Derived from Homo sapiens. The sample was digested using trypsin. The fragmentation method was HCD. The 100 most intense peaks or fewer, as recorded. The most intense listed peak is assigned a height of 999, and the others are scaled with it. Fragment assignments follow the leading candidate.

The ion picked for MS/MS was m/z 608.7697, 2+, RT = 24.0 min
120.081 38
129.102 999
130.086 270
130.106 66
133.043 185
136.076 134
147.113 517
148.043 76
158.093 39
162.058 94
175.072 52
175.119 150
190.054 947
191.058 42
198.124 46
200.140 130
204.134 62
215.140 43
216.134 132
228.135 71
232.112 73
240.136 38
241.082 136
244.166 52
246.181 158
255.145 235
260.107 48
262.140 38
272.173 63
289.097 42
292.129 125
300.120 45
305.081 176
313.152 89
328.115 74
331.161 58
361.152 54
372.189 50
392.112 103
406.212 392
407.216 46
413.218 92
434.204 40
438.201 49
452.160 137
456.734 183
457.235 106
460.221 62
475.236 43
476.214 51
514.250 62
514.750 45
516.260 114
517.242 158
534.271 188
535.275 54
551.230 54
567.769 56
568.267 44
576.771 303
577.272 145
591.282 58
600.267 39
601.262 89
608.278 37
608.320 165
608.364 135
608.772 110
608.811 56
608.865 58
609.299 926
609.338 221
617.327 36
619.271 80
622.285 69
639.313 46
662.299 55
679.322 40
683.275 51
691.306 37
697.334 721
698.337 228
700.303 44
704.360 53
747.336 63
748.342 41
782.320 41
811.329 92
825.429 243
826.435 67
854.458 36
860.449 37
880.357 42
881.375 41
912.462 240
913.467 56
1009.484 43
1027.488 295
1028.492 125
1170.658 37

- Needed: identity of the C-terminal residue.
  Lysine (K)

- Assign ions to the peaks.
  [(147.113, "y1"), (246.181, "y2"), (406.212, "y3"), (534.271, "y4"), (697.334, "y5"), (825.429, "y6"), (413.218, "y6^2"), (912.462, "y7"), (456.734, "y7^2"), (1027.488, "y8"), (514.250, "y8^2"), (190.054, "b1"), (305.081, "b2"), (392.112, "b3"), (683.275, "b5"), (811.329, "b6"), (129.102, "y1-H2O"), (130.086, "y1-NH3"), (516.260, "y4-H2O"), (517.242, "y4-NH3"), (1009.484, "y8-H2O"), (241.082, "b2-CH4SO"), (328.115, "b3-CH4SO"), (619.271, "b5-CH4SO"), (747.336, "b6-CH4SO"), (162.058, "a1"), (576.771, "parent-CH4SO^2"), (608.772, "parent^2"), (198.124, "int(SK-H2O)"), (216.134, "int(SK)"), (232.112, "int(C[+57.0215]V-CO)"), (260.107, "int(C[+57.0215]V)"), (289.097, "int(QC[+57.0215])"), (292.129, "int(YQ)"), (313.152, "int(DSK-H2O)"), (331.161, "int(DSK)"), (452.160, "int(YQC[+57.0215])"), (551.230, "int(YQC[+57.0215]V)"), (133.043, "immonium C(cam)"), (136.076, "immonium Y"), (130.106, "y1-H2O 13C"), (191.058, "b1 13C"), (407.216, "y3 13C"), (457.235, "y7^2 13C"), (514.750, "y8^2 13C"), (535.275, "y4 13C"), (577.272, "parent-CH4SO^2 13C"), (698.337, "y5 13C"), (748.342, "b6-CH4SO 13C"), (826.435, "y6 13C"), (913.467, "y7 13C"), (1028.492, "y8 13C")]

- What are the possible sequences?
  [+42.0106]-M[+15.9949]DSKYQC[+57.0215]VK
Chance of being right: 0.99